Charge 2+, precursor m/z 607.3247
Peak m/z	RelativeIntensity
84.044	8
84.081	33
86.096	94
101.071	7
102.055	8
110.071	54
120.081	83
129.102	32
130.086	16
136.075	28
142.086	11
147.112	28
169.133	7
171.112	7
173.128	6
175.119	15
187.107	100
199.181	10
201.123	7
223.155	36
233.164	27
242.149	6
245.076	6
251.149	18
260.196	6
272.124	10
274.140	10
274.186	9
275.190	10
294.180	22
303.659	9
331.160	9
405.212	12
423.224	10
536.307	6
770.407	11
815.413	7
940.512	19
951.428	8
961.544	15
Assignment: SK(+58.01)GIAYIEFK
Est. probability: 0.75
Close rivals: nothing close
Identified fragments: immonium E-H2O 84.04, immonium K-NH3 84.08, immonium L/I 86.10, immonium E 102.06, immonium F 120.08, y1-H2O 129.10, y1-NH3 130.09, immonium Y 136.08, y1 147.11, internal-GI 171.11, internal-GIA 242.15, b2 274.14, y2 294.18, b3 331.16, y3-H2O 405.21, y3 423.22, y4 536.31, y6 770.41, y8 940.51

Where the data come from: Organisms in this study: Caenorhabditis elegans and Homo sapiens. Proteolysis was carried out with trypsin. Instrument used: Q Exactive HF. Fragmentation used: HCD.